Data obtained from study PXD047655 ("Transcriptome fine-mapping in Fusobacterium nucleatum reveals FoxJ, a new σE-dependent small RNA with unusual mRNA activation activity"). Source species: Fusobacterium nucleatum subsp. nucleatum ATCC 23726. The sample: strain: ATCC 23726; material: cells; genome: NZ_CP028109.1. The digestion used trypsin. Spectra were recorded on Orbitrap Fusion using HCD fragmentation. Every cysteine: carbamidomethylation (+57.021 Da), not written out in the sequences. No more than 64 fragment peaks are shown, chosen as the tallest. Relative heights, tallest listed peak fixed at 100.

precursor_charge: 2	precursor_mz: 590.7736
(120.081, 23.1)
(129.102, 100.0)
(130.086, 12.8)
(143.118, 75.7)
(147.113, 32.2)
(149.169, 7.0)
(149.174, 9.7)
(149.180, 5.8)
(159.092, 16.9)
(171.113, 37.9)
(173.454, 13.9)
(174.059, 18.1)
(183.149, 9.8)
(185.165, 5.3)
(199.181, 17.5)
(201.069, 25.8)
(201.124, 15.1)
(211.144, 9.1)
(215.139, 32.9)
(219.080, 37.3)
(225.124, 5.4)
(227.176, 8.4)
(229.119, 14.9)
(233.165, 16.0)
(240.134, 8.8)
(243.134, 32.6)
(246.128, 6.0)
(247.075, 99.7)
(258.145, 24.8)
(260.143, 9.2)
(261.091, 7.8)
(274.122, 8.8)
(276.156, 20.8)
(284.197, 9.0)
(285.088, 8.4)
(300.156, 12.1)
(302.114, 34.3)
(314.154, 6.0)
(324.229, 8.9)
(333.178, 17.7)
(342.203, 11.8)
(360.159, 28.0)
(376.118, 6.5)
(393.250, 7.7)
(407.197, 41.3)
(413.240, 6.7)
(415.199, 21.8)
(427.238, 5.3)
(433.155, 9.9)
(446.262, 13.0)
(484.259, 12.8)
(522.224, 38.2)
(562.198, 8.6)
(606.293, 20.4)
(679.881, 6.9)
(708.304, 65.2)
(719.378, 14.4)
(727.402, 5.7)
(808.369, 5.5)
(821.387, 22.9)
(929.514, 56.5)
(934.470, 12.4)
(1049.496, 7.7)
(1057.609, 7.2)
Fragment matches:
mz,ion
147.113,y1
276.156,y2
407.197,y3
522.224,y4
708.304,y5
821.387,y6
934.470,y7
1049.496,y8
247.075,b2
360.159,b3
129.102,y1-H2O
130.086,y1-NH3
258.145,y2-H2O
219.080,a2
342.203,DLI internal
376.118,DME internal
415.199,IWD internal
433.155,WDM internal
562.198,WDME internal
159.092,imm(W)
Assignment: MDLIWDMEK, probability 99%
PTMs: none
Molecular formula: C52H81N11O16S2
Precursor mass error: +1.9 ppm
Intensity explained: 48%
Bond coverage: 8 of 8
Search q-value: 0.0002
Taxon: Fusobacterium nucleatum
Order not fixed by the main ion series: none
Likely also present: AVLEIGMKPILCIGEK [z=3] - b2 171.113, b3 284.197, y3 333.178, b4 413.240, y4 446.262, y5 606.293, y6 719.378, y8 929.514, y9 1057.609